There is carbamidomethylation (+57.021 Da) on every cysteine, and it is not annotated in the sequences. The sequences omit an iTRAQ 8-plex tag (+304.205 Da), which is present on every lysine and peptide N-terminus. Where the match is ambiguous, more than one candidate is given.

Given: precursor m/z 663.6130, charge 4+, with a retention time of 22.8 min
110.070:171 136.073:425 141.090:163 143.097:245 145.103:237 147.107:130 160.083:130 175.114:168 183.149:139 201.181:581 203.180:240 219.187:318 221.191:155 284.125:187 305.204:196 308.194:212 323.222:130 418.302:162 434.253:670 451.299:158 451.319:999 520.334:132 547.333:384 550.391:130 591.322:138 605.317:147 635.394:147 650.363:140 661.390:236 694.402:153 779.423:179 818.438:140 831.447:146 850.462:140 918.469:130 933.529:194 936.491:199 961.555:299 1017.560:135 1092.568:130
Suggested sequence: EINTSSVGYQPPLPADQVK 0.90
Chemical formula: C104[13C]14H191N29[15N]2O37 | Calculated monoisotopic mass: 2650.4428 Da | Precursor error: -7.5 ppm | Bond coverage: 8 of 18 | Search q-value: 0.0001 | From protein: DNA/RNA-binding protein Alba-like domain-containing protein (Ahy_A06g026196, A0A445CJR0) | Residues: 188-206 | Measured neutral mass: 2650.423 Da | Stretches of unproven order: T4-S6, V7-G8, Y9-L13, P14-Q17
Assignments: {"136.073": "imm. Y", "284.125": "internal-PAD", "308.194": "internal-PPL", "434.253": "b1", "451.319": "y1", "547.333": "b2", "550.391": "y2", "661.390": "b3", "831.447": "b5-H2O", "918.469": "b6-H2O", "936.491": "b6", "961.555": "y6", "1017.560": "b7-H2O", "1092.568": "b8"}

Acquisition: Sampled organism(s): Arachis hypogaea. Sample conditions: run type: fraction series; material: shell; extract: high-pH reversed-phase peptide fraction; itraq channels: mixed treatment conditions. Proteins were proteolysed with trypsin. Acquired on TripleTOF 5600.